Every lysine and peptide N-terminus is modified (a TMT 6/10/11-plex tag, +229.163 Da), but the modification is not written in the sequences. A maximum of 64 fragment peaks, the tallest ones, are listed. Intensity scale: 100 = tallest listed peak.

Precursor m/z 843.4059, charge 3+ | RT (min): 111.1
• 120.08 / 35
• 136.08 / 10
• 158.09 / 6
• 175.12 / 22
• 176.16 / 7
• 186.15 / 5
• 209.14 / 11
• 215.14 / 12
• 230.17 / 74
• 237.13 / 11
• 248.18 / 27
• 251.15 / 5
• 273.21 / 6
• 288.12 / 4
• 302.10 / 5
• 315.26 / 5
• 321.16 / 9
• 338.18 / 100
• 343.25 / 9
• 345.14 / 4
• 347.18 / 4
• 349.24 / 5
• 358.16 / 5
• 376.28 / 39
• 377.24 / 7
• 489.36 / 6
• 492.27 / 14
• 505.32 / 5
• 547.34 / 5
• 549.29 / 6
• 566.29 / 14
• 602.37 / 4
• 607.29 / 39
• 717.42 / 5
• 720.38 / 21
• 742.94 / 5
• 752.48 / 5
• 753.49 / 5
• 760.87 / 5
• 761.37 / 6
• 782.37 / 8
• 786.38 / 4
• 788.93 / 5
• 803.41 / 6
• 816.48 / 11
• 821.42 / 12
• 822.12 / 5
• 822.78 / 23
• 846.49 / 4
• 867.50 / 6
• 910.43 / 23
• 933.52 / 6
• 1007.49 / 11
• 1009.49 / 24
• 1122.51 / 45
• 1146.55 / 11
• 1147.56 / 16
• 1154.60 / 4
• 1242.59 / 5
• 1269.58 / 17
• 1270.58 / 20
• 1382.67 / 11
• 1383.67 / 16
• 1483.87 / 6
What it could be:
* FDDITADDFLHVQTDLDYR (99%)
PTMs: only the fixed ones
Precursor error: -4.4 ppm
Explained intensity: 73%
Backbone bonds with an ion: 15 of 18
Species: Drosophila melanogaster
Observed mass: 2527.196 Da
Order not shown by the fragments: A6-D7, T14-D15, L16-D17
Identified fragments: 338.18 = y2, 230.17 = tag ion, 1122.51 = b8, 607.29 = b3, 120.08 = Imm-F, 1009.49 = y8, 910.43 = y7, 175.12 = y1, 720.38 = b4, 1270.58 = b9 M+1, 1269.58 = b9, 1147.56 = y9 M+1, 1383.67 = b10 M+1, 492.27 = b2, 566.29 = y4, 215.14 = internal IT, 821.42 = b5, 209.14 = internal HV-CO, 1146.55 = y9, 1007.49 = b7, 1382.67 = b10, 237.13 = internal HV, 136.08 = Imm-Y, 321.16 = y2-NH3, 782.37 = y6, 377.24 = b1, 158.09 = y1-NH3, 803.41 = b5-H2O, 761.37 = y12²⁺, 349.24 = a1, 251.15 = internal LH, 302.10 = internal ADD, 345.14 = internal QTD, 288.12 = internal TAD

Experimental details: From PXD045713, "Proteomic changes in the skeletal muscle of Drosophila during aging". This sample is of Drosophila melanogaster origin. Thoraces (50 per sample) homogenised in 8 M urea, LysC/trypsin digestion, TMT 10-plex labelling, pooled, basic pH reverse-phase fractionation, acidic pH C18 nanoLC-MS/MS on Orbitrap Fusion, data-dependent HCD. The sample: run type: fraction series; strain: w1118; material: thorax (skeletal muscle), male; mixed conditions: age 1 week and 8 weeks; fraction: 10. Proteolysis was carried out with trypsin. Tandem mass spectra were obtained on Orbitrap Fusion by means of HCD fragmentation.